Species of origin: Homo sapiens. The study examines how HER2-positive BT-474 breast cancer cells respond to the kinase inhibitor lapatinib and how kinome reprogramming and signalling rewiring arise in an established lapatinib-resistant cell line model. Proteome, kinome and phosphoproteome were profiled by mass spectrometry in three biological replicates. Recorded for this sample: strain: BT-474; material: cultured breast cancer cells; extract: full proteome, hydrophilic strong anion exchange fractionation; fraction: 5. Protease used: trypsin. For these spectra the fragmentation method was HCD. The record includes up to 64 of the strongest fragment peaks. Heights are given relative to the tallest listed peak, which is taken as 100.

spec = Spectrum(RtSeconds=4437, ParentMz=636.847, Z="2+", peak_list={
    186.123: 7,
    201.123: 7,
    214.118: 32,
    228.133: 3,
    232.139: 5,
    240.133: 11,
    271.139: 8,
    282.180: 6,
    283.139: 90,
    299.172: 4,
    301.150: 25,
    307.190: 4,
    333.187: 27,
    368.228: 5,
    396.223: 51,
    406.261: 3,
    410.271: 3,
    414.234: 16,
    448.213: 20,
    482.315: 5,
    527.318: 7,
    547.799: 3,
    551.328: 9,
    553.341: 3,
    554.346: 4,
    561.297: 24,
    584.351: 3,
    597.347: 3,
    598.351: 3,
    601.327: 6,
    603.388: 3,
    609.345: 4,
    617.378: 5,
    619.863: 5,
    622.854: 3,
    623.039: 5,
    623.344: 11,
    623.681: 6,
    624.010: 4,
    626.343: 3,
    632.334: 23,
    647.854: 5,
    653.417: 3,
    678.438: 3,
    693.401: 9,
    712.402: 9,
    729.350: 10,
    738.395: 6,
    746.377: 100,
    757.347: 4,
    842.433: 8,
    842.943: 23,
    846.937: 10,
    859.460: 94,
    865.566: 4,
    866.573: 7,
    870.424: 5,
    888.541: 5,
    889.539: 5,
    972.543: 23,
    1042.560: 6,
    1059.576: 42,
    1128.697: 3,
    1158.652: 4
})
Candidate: [Carbamyl]-AVSLINAIDTGR
How sure: almost certain
Other candidates: none found
Mods: carbamylation on the N-terminus; Chemical formula: C53H93N17O19; Theoretical neutral mass: 1271.6834 Da; Explained intensity: 75%; Bond coverage: 10 of 11; Taxon: Homo sapiens; Measured neutral mass: 1271.679 Da
Annotated peaks:
ion	m/z
y2	232.139
y3	333.187
y4	448.213
y5	561.297
y6	632.334
y7	746.377
y8	859.460
y9	972.543
y10	1059.576
y11	1158.652
b2	214.118
b3	301.150
b4	414.234
b5	527.318
b7	712.402
y7-NH3	729.350
y8-NH3	842.433
b3-H2O	283.139
b4-H2O	396.223
b6-H2O	623.344
a2	186.123
SL internal	201.123
IN internal	228.133
INA internal	299.172